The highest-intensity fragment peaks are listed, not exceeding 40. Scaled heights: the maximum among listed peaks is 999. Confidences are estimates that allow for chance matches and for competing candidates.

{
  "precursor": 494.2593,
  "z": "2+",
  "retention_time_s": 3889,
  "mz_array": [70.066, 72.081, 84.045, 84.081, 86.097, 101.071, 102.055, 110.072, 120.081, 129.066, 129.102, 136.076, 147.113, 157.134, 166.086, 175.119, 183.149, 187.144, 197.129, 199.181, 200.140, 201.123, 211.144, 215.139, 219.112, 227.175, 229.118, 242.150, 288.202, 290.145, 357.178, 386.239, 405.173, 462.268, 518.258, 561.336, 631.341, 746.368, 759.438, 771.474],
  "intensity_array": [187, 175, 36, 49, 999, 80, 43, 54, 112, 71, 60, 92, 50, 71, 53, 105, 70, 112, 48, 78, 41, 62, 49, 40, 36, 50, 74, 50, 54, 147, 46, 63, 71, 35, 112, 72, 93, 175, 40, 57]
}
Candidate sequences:
#1 GALDLIDDR [firm, 99%]
Mods: none
Formula: C41H70N12O16
Calculated monoisotopic mass: 986.5033 Da
Bonds covered: 7 of 8
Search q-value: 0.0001
Protein match: Plasma membrane calcium-transporting ATPase 2 (GL50803_0032658, A8B9U2)
Residues: 531-539
Order not fixed by the main ion series: G1-A2
Peak labels: 86.10 is immonium L/I, 101.07 is a2, 129.07 is b2, 175.12 is y1, 199.18 is int. LI-CO, 201.12 is int. LD-CO, 227.18 is int. LI, 229.12 is int. LD, 242.15 is b3, 290.15 is y2, 357.18 is b4, 405.17 is y3, 518.26 is y4, 631.34 is y5, 746.37 is y6

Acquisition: Sample from Giardia lamblia ATCC 50803. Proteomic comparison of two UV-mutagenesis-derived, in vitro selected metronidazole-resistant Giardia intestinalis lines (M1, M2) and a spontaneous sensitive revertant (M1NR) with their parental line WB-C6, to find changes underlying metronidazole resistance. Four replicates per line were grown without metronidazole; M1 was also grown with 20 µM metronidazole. Trophozoites grown to 80% confluence in TYI-S-33, PBS-washed pellets lysed in octyl glucopyranoside/6 M urea, reduced, alkylated, on-filter trypsin digest; label-free 150 min C18 reversed-phase gradient on Q Exactive Plus Orbitrap. Recorded for this sample: material: trophozoite cells; medium: TYI-S-33; strain: WB-C6; genotype: parental, metronidazole sensitive. Digested with trypsin. Acquired on Q Exactive Plus with HCD.